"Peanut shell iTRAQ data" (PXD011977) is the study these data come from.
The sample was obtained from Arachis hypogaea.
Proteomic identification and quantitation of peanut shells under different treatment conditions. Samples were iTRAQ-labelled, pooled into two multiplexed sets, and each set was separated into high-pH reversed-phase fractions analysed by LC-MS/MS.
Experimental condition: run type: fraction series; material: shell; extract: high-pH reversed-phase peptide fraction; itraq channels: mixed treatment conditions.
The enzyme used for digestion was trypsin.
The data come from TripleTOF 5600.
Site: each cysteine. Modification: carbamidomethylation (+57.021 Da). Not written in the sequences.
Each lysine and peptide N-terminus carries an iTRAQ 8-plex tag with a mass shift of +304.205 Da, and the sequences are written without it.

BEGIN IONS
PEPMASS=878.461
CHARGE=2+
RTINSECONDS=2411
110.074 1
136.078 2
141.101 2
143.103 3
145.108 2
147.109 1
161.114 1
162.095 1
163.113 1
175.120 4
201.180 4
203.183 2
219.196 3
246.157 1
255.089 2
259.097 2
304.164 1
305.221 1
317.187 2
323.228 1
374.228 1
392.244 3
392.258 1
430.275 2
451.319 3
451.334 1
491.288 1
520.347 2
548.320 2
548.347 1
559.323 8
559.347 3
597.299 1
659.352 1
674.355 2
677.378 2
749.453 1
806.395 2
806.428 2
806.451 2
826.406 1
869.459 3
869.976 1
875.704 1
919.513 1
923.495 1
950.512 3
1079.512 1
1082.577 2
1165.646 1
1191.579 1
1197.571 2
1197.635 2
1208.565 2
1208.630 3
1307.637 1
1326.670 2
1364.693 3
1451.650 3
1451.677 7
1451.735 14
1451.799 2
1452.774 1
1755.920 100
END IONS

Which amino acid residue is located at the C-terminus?
It is arginine (R).

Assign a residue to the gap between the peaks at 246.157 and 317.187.
The gap equals 71.030 and corresponds to alanine (A), which has a residue mass of 71.037.

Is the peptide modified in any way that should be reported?
None.

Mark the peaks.
175.120 y1 +R | 246.157 y2 +A | 317.187 y3 +A | 430.275 y4 +L | 559.323 y5 +E | 674.355 y6 +D | 950.512 y8 +LY | 1208.565 y10 +EE | 1307.637 y11 +V | 1364.693 y12 +G | 392.244 b1 +S | 677.378 b4 +GVE | 806.428 b5 +E | 919.513 b6 +L | 1082.577 b7 +Y | 1197.571 b8 +D | 520.347 a3 | 869.459 precursor-H2O^2+ | 1755.920 precursor | 136.078 immonium Y

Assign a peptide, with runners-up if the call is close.
SGVEELYDELAAR (almost certain)

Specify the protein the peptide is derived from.
Amino acid transporter transmembrane domain-containing protein (Ahy_B06g079909, A0A444YGH6), residues 75 to 87; the same sequence is also encoded elsewhere (other genes: 2).